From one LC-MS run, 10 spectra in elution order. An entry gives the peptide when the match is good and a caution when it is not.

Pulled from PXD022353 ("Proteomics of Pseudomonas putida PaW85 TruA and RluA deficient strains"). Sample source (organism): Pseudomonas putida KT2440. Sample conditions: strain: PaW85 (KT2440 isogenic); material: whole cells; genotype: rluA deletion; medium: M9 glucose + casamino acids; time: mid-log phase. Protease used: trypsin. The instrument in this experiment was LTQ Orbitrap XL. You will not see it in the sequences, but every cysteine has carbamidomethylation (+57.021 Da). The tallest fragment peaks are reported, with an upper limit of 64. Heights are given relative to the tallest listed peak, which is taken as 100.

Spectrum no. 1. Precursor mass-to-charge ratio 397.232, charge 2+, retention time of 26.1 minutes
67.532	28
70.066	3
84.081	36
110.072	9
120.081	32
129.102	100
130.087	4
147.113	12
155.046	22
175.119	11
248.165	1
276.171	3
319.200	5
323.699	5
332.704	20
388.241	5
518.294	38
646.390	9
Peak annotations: 147.113 = y1, 248.165 = y2, 319.200 = y3, 518.294 = y5, 646.390 = y6, 323.699 = y6^2+, 276.171 = b2, 129.102 = y1-H2O, 130.087 = y1-NH3, 84.081 = imm K-NH3, 120.081 = imm F
Sequence: FKAQATK
Estimated confidence: 99%
Next best: nothing close

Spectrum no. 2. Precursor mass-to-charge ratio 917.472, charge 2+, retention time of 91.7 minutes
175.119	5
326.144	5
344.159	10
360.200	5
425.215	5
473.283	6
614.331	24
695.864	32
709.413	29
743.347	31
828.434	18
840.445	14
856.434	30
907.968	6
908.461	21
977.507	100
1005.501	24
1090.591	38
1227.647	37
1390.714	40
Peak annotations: -
Sequence: unidentified

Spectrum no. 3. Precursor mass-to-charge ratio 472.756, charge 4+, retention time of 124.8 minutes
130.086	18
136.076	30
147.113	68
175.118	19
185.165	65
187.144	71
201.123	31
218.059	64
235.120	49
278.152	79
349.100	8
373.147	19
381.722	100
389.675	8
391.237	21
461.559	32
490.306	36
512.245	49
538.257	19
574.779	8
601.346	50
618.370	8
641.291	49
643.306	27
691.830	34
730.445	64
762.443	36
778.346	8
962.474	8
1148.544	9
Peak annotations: -
Sequence: unassigned

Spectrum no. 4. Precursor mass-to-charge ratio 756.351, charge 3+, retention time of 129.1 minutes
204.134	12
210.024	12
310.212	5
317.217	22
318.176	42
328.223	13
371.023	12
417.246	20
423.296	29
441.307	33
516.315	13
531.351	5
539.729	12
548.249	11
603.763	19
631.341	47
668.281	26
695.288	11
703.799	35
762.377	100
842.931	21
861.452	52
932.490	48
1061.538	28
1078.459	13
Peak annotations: 204.134 = y2, 318.176 = y3, 417.246 = y4, 516.315 = y5, 631.341 = y6, 762.377 = y7, 861.452 = y8, 932.490 = y9, 1061.538 = y10, 1078.459 = b9, 539.729 = b9^2+, 603.763 = b10^2+, 668.281 = b11^2+, 703.799 = b12^2+, 695.288 = b12-NH3^2+
Sequence: AKYHGYDNEQEAVMDVVNGK
Estimated confidence: 99%
Next best: nothing close

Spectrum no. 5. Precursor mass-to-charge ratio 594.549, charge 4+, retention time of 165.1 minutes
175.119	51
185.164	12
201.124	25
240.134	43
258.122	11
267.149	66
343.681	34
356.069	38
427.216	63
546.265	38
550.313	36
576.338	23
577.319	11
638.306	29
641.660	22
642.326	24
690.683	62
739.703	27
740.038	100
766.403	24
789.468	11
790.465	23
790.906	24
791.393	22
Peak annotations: -
Sequence: not identified

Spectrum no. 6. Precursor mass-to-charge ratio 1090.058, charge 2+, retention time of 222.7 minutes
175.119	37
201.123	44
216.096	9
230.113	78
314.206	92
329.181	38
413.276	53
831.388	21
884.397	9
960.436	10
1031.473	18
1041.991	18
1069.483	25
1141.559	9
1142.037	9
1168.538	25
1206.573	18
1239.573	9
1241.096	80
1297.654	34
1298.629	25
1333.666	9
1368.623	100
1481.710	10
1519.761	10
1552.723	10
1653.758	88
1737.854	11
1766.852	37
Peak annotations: 175.119 = y1, 884.397 = y7, 1069.483 = y9, 1368.623 = y12, 1481.710 = y13, 1653.758 = y15, 1766.852 = y16, 201.123 = b2, 314.206 = b3, 413.276 = b4
Sequence: TVLVLGDIGELGQWAEEGHR
Estimated confidence: 90%
Next best: nothing close

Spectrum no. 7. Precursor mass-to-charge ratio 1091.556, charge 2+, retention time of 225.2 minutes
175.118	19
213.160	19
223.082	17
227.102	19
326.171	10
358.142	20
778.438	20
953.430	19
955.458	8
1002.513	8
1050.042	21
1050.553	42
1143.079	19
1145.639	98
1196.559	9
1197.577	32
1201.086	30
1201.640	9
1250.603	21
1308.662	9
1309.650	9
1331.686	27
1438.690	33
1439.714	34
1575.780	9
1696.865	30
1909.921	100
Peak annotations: -
Sequence: not identified

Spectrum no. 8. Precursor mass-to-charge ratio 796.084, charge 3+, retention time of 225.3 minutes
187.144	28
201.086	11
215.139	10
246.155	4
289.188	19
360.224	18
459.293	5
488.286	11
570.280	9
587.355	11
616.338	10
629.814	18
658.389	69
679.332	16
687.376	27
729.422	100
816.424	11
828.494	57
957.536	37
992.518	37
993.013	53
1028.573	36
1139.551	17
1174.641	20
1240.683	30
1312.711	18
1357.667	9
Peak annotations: -
Sequence: not identified

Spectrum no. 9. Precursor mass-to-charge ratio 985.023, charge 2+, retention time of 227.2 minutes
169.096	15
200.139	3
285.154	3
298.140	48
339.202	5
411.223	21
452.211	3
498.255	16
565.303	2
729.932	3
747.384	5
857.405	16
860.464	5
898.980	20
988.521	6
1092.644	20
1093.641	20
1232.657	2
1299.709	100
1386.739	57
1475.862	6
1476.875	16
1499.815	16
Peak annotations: 747.384 = y6, 860.464 = y7, 988.521 = y8, 1299.709 = y11, 1386.739 = y12, 1499.815 = y13, 898.980 = y16^2+, 452.211 = b5-H2O, 169.096 = internal AP, 298.140 = internal PAE, 411.223 = internal PAEL, 498.255 = internal PAELS
Sequence: TAPAELSPTLQLACDLIR
Estimated confidence: 90%
Next best: nothing close

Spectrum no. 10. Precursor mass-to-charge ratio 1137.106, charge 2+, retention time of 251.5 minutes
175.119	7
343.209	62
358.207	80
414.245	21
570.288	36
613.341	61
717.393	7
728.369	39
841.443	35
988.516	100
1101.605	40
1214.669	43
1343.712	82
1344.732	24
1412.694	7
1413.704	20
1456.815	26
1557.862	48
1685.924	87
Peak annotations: 175.119 = y1, 343.209 = y3, 414.245 = y4, 613.341 = y7, 728.369 = y8, 988.516 = y10, 1101.605 = y11, 1456.815 = y14, 1557.862 = y15, 1685.924 = y16, 570.288 = b7-H2O
Sequence: AASATSVQTLELLFLDGAAAPAR
Estimated confidence: 99%
Next best: nothing close